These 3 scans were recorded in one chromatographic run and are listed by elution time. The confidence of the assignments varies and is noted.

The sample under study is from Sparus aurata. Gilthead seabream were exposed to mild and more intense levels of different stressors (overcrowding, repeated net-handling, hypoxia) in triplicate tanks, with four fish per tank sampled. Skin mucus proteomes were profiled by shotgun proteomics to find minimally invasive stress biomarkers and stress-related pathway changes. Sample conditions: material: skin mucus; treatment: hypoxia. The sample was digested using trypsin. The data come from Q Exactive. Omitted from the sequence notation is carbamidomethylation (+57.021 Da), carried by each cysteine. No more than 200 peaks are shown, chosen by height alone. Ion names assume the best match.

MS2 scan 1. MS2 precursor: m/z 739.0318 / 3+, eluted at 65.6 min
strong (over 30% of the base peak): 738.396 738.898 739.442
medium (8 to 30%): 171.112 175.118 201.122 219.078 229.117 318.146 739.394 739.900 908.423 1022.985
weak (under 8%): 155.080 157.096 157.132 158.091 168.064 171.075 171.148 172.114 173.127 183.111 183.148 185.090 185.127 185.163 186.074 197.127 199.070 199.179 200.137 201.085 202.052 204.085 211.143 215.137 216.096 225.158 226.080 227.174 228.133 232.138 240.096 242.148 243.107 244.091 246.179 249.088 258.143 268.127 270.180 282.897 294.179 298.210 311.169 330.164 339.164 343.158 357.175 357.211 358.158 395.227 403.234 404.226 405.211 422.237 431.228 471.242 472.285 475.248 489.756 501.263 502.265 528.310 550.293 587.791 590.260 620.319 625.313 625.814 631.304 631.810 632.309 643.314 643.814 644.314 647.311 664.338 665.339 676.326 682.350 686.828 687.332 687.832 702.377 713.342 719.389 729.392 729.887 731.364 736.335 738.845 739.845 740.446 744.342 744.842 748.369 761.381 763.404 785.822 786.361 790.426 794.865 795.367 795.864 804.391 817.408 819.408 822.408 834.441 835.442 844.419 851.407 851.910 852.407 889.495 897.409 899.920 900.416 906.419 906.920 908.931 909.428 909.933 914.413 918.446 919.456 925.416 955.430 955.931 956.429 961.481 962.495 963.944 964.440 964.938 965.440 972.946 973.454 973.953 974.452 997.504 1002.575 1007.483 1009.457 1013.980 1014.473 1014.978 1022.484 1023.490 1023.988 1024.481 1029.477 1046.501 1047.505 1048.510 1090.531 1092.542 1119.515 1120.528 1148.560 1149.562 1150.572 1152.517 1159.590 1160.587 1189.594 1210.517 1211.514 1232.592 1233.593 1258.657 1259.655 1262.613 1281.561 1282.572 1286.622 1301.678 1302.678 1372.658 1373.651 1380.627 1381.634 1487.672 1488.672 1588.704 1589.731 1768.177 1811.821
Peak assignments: 171.11 is b2+ | 172.11 is b2+ M+1 | 270.18 is b3+ | 294.18 is y2+ | 330.16 is internal LTD | 339.16 is internal ENL-H2O | 343.16 is internal VEN | 357.18 is internal ENL | 404.23 is y3-H2O+ | 405.21 is y3-NH3+ | 422.24 is y3+ | 550.29 is y4+ | 643.31 is y11++ | 643.81 is y11++ M+1 | 644.31 is y11++ M+2 | 647.31 is y5-NH3+ | 664.34 is y5+ | 665.34 is y5+ M+1 | 686.83 is y12++ | 687.33 is y12++ M+1 | 687.83 is y12++ M+2 | 744.34 is y13++ | 744.84 is y13++ M+1 | 763.40 is y6+ | 794.87 is y14++ | 795.37 is y14++ M+1 | 795.86 is y14++ M+2 | 817.41 is y7-NH3+ | 834.44 is y7+ | 835.44 is y7+ M+1 | 851.41 is y15++ | 851.91 is y15++ M+1 | 852.41 is y15++ M+2 | 899.92 is y16-NH3++ | 900.42 is y16-NH3++ M+1 | 908.42 is y16++ | 908.93 is y16++ M+1 | 909.43 is y16++ M+2 | 909.93 is y16++ M+3 | 962.50 is y8+ | 963.94 is y17-H2O++ | 964.44 is y17-NH3++ | 964.94 is y17-NH3++ M+1 | 965.44 is y17-NH3++ M+2 | 972.95 is y17++ | 973.45 is y17++ M+1 | 973.95 is y17++ M+2 | 974.45 is y17++ M+3 | 1022.48 is y18++ | 1022.99 is y18++ M+1 | 1023.49 is y18++ M+2 | 1023.99 is y18++ M+3 | 1148.56 is y10+ | 1149.56 is y10+ M+1 | 1150.57 is y10+ M+2 | 1372.66 is y12+ | 1373.65 is y12+ M+1 | 1380.63 is b13+ | 1381.63 is b13+ M+1 | 1487.67 is y13+ | 1488.67 is y13+ M+1
What it could be: {"AVVENLTDSHGEQAVNQQFK selected as M+1": "secure"}
Elemental formula: C94H148N28O34
Theoretical neutral mass: 2213.0713 Da
Taxon: Sparus aurata
Residues the ladder does not order: A1-V2, G11-E12, F19-K20

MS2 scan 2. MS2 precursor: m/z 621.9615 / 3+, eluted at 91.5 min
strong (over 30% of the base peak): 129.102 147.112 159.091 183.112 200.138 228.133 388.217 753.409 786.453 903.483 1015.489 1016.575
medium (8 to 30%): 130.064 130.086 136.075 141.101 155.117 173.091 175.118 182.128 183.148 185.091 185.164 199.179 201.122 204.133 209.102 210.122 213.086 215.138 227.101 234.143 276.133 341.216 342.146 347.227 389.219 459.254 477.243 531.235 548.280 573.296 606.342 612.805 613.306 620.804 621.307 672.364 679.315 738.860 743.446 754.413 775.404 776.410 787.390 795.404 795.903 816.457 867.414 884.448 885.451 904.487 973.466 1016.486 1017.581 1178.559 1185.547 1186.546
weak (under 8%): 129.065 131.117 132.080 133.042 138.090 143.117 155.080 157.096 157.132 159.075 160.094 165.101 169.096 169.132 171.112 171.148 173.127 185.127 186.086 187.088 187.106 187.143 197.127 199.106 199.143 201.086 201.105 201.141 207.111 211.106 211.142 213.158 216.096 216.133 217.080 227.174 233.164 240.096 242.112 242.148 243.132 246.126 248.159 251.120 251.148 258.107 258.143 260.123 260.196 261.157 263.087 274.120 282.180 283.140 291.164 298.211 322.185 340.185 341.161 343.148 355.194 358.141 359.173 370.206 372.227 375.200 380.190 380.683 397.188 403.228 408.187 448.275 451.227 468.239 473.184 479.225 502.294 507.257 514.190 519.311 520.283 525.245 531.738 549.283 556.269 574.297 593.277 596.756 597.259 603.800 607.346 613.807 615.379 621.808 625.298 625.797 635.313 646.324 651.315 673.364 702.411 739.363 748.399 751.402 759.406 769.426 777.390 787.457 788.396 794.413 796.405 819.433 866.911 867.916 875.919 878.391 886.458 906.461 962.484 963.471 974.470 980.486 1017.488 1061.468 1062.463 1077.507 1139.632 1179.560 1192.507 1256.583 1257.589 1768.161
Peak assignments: 129.10 is y1-H2O+ | 130.09 is y1-NH3+ | 133.04 is imm. C(cam) | 147.11 is y1+ | 173.09 is a2+ | 201.09 is b2+ | 248.16 is y2+ | 347.23 is y3+ | 507.26 is y4+ | 635.31 is y5+ | 748.40 is y6+ | 819.43 is y7+ | 906.46 is y8+
What it could be: {"EALEQEEQ[Deamidated]SALQCVTK": "outside chance", "EALEQ[Deamidated]EEQSALQCVTK": "outside chance", "EALEQEEQSALQCVTK selected as M+1": "outside chance"}

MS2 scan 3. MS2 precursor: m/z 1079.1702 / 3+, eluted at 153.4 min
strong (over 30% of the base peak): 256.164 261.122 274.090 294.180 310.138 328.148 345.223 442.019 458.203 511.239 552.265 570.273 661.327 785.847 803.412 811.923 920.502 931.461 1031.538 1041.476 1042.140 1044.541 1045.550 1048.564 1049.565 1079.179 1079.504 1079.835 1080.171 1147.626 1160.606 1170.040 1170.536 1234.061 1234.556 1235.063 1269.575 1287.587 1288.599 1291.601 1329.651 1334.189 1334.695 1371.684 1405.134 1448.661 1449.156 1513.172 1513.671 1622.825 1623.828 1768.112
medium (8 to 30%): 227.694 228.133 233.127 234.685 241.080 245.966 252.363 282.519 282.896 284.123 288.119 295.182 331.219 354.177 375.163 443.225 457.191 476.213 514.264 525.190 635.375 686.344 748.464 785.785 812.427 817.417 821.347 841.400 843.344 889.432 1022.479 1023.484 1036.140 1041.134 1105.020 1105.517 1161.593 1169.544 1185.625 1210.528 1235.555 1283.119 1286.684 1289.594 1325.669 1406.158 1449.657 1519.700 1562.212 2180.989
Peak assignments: 331.22 is y2+ | 511.24 is y8++ | 1022.48 is y17-H2O++ | 1041.48 is y26+++ | 1105.02 is y18++ | 1105.52 is y18++ M+1 | 1169.54 is y19++ | 1170.04 is y19++ M+1 | 1170.54 is y19++ M+2 | 1234.06 is y20++ | 1234.56 is y20++ M+1 | 1235.06 is y20++ M+2 | 1235.56 is y20++ M+3 | 1405.13 is y23++ | 1448.66 is y24++ | 1449.16 is y24++ M+1 | 1449.66 is y24++ M+2 | 1513.17 is y25++ | 1513.67 is y25++ M+1 | 1519.70 is y13+
What it could be: {"LPESN[Deamidated]NLEEFWENLINGVDMVTEDDRR": "uncertain", "LPESNN[Deamidated]LEEFWENLINGVDMVTEDDRR": "outside chance"}
Taxon: Sparus aurata